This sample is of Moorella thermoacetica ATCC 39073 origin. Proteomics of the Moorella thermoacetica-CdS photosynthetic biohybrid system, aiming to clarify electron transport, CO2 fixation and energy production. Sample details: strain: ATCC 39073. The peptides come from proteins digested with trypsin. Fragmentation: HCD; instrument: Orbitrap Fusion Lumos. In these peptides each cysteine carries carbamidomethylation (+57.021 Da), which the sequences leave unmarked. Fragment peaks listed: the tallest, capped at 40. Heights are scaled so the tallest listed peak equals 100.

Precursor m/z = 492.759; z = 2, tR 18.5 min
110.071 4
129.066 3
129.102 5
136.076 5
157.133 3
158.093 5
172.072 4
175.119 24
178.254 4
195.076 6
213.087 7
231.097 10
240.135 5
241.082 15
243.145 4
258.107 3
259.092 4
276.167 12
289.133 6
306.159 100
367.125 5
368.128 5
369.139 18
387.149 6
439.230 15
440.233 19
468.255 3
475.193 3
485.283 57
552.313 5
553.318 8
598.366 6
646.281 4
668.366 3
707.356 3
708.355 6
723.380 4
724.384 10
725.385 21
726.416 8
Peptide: EEQIPAAAR (confidence 0.99)
Modified residues: none; Monoisotopic mass: 983.5036 Da; Explained intensity: 36%; Cleavages seen: 4 of 8; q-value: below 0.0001; Observed mass: 983.503 Da; Residues the ladder does not order: P5-A8
Annotated peaks: y5 485.283, y1 175.119, b3-H2O 369.139, b2-H2O 241.082, a2 231.097, y6 598.366, b3 387.149, internal PAA 240.135, y1-NH3 158.093, y5++ 243.145, b2 259.092, y5-NH3 468.255